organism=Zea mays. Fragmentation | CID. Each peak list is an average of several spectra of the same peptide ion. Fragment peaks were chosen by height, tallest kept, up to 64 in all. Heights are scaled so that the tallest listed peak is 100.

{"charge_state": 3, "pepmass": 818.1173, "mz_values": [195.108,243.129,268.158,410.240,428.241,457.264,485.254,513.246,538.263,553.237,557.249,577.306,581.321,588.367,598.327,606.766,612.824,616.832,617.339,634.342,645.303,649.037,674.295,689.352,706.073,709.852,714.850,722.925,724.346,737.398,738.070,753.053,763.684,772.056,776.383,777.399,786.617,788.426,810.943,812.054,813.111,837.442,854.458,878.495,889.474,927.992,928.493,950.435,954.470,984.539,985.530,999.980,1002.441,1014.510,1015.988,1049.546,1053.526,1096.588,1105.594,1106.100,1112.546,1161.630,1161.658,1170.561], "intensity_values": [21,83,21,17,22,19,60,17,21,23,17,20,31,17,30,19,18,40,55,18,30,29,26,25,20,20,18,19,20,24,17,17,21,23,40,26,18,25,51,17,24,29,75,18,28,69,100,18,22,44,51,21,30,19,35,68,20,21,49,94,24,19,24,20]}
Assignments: 612.824 -> y10^2, 810.943 -> y14^2, 854.458 -> y15^2, 927.992 -> y16^2, 984.539 -> y17^2, 1105.594 -> y19^2, 737.398 -> y19^3, 243.129 -> b2, 485.254 -> b4, 598.327 -> b5, 1096.588 -> b19^2, 457.264 -> a4, 928.493 -> y16^2 13C, 1106.100 -> y19^2 13C
First choice: LELELFSPSLVDKPYVVVYNK (confidence 90%)
Molecular formula: C117H182N24O33; Cleavages seen: 7 of 20; Order not shown by the fragments: L1-E2, L3-E4, P8-V11, D12-Y19, N20-K21